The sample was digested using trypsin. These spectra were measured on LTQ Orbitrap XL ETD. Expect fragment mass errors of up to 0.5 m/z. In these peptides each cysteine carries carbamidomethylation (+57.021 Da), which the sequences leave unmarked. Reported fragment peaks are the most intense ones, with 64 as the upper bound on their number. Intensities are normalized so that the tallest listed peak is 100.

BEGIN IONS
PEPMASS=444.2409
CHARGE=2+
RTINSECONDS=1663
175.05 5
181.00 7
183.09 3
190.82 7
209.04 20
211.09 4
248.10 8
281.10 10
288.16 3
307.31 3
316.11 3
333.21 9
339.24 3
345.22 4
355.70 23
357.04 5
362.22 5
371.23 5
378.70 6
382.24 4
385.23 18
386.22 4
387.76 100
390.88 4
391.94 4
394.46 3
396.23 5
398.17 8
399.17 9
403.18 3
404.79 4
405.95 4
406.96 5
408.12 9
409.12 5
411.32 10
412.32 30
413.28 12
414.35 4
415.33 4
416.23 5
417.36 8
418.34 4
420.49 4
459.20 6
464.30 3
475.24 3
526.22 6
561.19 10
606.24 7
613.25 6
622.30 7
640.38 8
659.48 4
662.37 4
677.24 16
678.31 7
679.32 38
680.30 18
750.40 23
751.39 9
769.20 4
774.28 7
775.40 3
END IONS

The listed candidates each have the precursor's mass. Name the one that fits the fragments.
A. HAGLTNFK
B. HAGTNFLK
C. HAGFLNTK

Answer: C, HAGFLNTK.

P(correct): 99%
Labelled peaks:
m/z 362.22: y3+
m/z 475.24: y4+
m/z 679.32: y6+
m/z 750.40: y7+
m/z 209.04: b2+
m/z 526.22: b5+
m/z 640.38: b6+
m/z 181.00: a2+
m/z 248.10: y2+ or b3-H2O+
m/z 680.30: y6+ 13C
m/z 751.39: y7+ 13C